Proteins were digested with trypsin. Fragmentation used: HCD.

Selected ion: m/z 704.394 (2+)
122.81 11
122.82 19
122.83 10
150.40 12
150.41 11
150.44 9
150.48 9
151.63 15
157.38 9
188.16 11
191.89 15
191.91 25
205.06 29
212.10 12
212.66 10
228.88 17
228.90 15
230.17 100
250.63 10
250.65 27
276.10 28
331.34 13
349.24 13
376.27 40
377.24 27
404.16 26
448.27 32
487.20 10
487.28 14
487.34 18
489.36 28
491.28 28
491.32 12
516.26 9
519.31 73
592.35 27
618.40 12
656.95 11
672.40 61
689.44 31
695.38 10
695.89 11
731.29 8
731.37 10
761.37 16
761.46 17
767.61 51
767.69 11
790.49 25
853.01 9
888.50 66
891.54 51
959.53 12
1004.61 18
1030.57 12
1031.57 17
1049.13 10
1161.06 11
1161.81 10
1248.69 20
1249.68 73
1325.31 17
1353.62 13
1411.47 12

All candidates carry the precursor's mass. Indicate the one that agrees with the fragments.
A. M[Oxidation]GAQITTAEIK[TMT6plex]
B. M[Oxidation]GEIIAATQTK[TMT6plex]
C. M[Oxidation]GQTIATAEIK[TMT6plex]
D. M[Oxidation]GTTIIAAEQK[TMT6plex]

A, sequence M[Oxidation]GAQITTAEIK[TMT6plex]. b and y ions that find a matching peak: 10 for A, 2 for B, 6 for C and 2 for D.

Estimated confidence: 0.99
Matched peaks: {"205.06": "b2", "212.10": "b3-64", "230.17": "whole tag", "276.10": "b3", "376.27": "y1", "404.16": "b4", "489.36": "y2", "618.40": "y3", "689.44": "y4", "695.38": "precursor-18(2+)", "790.49": "y5", "891.54": "y6", "1004.61": "y7"}